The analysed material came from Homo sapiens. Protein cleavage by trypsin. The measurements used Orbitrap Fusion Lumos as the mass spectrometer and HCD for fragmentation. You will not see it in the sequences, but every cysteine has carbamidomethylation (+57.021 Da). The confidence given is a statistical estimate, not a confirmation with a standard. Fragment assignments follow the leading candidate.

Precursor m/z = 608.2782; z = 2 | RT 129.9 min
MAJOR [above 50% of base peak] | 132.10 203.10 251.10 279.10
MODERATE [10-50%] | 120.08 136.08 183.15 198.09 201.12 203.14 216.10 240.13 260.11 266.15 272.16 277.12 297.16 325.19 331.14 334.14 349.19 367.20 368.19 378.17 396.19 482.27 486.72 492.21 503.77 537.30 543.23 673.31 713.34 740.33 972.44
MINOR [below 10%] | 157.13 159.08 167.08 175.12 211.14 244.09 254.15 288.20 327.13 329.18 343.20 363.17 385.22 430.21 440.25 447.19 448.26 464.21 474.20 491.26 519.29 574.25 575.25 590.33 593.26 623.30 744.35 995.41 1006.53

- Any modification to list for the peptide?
  The answer is no.

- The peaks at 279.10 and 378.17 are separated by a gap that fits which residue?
  The gap is 99.07, which matches valine (V), residue mass 99.07.

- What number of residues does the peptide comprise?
  The peptide is 11 residues long.

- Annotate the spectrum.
  y(1)	132.10
y(2)	203.14
y(6)	623.30
b(2)	279.10
b(3)	378.17
b(5)	593.26
b(6)	740.33
y(3)-H2O	272.16
y(4)-H2O	329.18
b(4)-H2O	447.19
b(5)-H2O	575.25
b(9)-H2O	995.41
a(2)	251.10
int. SA	159.08
int. SQ-H2O	198.09
int. SQ	216.10
int. FE	277.12
int. FEG	334.14
int. SQF	363.17
int. SQFE	492.21
immonium F	120.08
immonium Y	136.08

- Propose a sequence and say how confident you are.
  DYVSQFEGSAL
How sure: firm